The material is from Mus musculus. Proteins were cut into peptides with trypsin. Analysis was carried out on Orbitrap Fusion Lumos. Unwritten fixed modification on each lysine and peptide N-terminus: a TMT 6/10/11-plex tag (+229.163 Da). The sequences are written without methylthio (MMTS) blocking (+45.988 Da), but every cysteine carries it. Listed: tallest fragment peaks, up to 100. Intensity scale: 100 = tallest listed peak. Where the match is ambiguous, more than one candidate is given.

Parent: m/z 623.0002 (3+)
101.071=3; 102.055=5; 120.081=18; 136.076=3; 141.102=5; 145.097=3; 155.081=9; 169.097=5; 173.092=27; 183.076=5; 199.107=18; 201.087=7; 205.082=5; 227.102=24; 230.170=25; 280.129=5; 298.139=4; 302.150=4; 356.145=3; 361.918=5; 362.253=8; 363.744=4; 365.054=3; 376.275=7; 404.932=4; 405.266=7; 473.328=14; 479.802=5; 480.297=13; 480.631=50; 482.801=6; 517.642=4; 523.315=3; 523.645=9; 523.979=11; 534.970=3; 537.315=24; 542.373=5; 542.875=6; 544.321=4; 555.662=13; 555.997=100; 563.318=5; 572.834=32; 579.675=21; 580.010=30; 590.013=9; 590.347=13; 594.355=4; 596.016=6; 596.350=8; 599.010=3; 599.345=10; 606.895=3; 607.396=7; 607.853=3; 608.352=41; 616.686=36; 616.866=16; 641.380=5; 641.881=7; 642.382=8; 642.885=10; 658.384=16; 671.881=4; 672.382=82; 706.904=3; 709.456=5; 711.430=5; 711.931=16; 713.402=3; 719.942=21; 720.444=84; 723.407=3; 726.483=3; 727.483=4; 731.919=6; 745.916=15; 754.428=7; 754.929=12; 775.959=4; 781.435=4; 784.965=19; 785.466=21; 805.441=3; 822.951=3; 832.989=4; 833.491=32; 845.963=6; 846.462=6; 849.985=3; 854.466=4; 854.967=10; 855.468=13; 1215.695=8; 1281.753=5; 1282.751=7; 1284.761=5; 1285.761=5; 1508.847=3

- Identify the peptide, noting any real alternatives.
  KEIEDAAQFATAD 0.99

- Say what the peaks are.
    205.082 y2
  479.802 b4++
  537.315 b5++
  572.834 b6++
  1215.695 b7
  608.352 b7++
  672.382 b8++
  745.916 b9++
  781.435 b10++
  599.345 b7-H2O++
  822.951 b11-H2O++
  101.071 immonium Q
  102.055 immonium E
  120.081 immonium F
  230.170 whole tag

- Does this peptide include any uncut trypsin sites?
  n = 1; after K1.

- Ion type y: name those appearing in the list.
  y2.